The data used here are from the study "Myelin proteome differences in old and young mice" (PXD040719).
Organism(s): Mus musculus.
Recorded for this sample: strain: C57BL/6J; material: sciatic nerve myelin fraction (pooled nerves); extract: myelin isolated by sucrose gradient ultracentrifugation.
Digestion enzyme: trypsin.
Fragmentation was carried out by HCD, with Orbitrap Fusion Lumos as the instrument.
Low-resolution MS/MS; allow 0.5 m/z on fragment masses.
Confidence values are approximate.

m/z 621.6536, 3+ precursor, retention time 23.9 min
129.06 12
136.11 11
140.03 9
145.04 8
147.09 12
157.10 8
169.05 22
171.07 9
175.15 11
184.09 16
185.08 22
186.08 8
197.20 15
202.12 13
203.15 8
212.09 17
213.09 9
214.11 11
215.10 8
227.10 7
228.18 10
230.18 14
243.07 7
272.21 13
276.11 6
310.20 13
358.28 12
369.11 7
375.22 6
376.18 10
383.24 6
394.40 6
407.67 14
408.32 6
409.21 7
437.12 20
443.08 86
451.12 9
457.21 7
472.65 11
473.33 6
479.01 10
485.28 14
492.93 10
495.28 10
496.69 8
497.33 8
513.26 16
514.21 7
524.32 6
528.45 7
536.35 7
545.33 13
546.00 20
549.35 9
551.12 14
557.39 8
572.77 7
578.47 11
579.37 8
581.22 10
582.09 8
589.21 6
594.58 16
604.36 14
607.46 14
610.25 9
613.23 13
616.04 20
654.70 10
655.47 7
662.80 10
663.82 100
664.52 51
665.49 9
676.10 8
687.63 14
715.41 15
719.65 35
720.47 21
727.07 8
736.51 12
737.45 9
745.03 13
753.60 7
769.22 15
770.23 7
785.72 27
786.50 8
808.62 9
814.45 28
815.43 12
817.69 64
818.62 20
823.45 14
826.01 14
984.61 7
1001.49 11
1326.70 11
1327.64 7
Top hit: QTPVLYAM[Oxidation]LDHSRSTK, probability 0.99
Modifications: oxidation on M8 | Formula: C80H131N23O26S | Share of listed intensity explained: 26% | Bonds covered: 10 of 15 | Organism: Mus musculus | Measured neutral mass: 1861.939 Da | Order not fixed by the main ion series: Q1-T2, L9-D10, S12-T15
Peak identities:
mz,ion
129.06,y1-H2O
136.11,immonium Y
147.09,y1
202.12,a2
212.09,b2-H2O
230.18,b2 or y2-H2O
310.20,b3-NH3
358.28,y6++ or y9-H2O+++
408.32,b4-H2O
409.21,b4-NH3
472.65,y8++
473.33,y4-H2O
513.26,y13+++
546.00,y9++
578.47,y5
581.22,y10++
616.04,precursor-H2O+++
662.80,y11++
715.41,y6
719.65,y12++
769.22,y13++
808.62,b14++ or y14-H2O++
817.69,y14++